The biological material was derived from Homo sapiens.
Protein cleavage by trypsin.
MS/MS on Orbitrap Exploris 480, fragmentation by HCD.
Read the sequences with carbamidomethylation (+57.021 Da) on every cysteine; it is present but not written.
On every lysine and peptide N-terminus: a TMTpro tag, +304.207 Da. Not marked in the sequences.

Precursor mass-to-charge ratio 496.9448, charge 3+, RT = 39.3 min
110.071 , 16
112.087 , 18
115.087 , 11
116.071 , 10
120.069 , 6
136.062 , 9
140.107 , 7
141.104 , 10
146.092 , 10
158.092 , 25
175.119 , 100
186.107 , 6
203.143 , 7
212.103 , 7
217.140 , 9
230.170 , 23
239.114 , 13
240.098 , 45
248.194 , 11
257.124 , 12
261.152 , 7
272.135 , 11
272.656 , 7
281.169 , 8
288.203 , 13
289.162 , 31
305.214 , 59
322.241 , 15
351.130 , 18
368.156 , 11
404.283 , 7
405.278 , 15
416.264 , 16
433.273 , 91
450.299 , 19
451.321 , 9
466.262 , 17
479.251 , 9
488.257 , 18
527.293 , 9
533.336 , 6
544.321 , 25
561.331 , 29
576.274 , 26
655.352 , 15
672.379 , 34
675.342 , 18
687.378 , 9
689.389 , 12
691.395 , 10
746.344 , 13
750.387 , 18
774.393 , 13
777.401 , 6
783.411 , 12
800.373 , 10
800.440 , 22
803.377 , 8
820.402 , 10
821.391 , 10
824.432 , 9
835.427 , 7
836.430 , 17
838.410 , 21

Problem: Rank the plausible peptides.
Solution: QQQQQQQLR, probability 99%

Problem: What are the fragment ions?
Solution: imm. R-NH3 = 112.087 | y(1)-NH3 = 158.092 | y(1) = 175.119 | y(2) = 288.203 | whole tag = 305.214 | a(1) = 405.278 | y(3) = 416.264 | b(1) = 433.273 | y(4)-NH3 = 527.293 | a(2) = 533.336 | y(4) = 544.321 | b(2) = 561.331 | y(5)-NH3 = 655.352 | y(5) = 672.379 | b(3) = 689.389 | y(6)-NH3 = 783.411 | y(6) = 800.440

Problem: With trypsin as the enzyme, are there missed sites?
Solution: No.

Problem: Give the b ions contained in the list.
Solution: b1, b2 and b3.